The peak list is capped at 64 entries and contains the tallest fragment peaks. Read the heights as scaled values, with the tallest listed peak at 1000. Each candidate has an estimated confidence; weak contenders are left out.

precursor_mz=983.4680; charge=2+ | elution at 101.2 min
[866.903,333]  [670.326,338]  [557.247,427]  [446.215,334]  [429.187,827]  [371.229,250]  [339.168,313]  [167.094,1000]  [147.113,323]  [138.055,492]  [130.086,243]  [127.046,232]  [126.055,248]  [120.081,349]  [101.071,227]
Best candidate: [Carbamidomethyl]-FSHQLNSQGC[Carbamidomethyl]FSQQIK - long shot, 30%; FSH[Carbamidomethyl]QLNSQGC[Carbamidomethyl]FSQQIK - long shot, 10%; another sequence or form - toss-up, 60%
These differ only in where the modification sits.
Peak annotations for the first candidate:
101.071	immonium Q
120.081	immonium F
130.086	y1-NH3
147.113	y1
371.229	y3-NH3
429.187	b3
557.247	b4
670.326	b5

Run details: The origin of the sample is Canis lupus familiaris. Serum from healthy and Leishmania-infected dogs was pooled and processed by enrichment and fractionation to build a DDA spectral library for later SWATH-MS. Sample conditions: material: serum; extract: SCX elution 100 mM NH4HCO3. Peptides were generated by digestion with trypsin. Spectra from Q Exactive.